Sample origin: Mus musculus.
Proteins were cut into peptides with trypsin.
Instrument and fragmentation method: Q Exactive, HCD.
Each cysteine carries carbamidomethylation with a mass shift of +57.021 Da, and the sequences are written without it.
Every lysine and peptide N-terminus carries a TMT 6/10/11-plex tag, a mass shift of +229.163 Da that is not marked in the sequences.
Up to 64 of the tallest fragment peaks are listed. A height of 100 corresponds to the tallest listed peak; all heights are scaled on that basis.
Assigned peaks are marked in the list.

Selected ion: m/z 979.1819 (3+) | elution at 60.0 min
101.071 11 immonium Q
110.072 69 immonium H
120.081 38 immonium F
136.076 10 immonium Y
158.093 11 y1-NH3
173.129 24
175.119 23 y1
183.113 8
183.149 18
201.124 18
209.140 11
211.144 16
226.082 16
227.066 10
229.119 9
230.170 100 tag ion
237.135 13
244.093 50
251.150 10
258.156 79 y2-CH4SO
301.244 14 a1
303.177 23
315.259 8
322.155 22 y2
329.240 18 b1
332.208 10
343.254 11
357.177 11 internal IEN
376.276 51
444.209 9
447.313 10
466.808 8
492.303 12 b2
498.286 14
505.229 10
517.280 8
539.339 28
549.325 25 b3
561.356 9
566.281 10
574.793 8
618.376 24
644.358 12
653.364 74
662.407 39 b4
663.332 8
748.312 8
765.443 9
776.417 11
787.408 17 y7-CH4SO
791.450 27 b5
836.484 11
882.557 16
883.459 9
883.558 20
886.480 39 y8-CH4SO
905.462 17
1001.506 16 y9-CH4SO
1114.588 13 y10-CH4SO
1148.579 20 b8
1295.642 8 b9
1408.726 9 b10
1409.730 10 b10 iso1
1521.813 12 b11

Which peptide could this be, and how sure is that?
VYGIENQDFLLHVLDVGFLPDM[Oxidation]R, almost certain, 99%

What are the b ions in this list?
b1, b2, b3, b4, b5, b8, b9, b10 and b11.

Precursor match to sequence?
Computed m/z 979.1790, giving +2.9 ppm error.